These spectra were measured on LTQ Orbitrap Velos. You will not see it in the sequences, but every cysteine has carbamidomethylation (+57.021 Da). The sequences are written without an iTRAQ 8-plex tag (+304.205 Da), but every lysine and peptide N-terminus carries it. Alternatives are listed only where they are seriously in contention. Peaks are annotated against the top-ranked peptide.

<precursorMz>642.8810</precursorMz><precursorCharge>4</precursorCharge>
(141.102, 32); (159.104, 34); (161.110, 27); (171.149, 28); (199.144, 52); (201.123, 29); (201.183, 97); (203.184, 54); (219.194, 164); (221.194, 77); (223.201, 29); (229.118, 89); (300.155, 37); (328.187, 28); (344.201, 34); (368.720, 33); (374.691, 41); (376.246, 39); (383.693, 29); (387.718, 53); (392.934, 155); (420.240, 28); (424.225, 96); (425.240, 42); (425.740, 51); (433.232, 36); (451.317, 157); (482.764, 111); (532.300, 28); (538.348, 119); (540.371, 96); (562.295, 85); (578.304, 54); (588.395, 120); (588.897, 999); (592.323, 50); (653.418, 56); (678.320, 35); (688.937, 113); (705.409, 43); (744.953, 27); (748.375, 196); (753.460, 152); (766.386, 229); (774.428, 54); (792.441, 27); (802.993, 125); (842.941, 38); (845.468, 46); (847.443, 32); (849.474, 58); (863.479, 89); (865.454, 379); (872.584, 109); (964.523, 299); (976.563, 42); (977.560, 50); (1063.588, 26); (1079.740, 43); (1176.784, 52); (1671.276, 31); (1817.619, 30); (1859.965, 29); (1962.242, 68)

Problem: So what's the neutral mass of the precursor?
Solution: 2567.495 Da = 4 × (m/z − 1.00728).

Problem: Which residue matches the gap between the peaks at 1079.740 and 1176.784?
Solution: The two peaks differ by 97.044; this matches proline (P), residue mass 97.053.

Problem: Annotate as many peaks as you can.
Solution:
  451.317 y(1)
  1079.740 y(4)
  540.371 y(4)++
  1176.784 y(5)
  588.897 y(5)++
  392.934 y(5)+++
  653.418 y(6)++
  688.937 y(7)++
  753.460 y(8)++
  802.993 y(9)++
  376.246 b(1)
  578.304 b(3)
  766.386 b(5)
  865.454 b(6)
  964.523 b(7)
  1063.588 b(8)
  748.375 b(5)-H2O
  847.443 b(6)-H2O
  171.149 int. VV-CO
  199.144 int. VV
  201.123 int. TV
  229.118 int. VE
  300.155 int. VEA
  328.187 int. VVE

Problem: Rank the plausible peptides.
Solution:
  ASDSTVVVEAEPPVKK | firm, 99%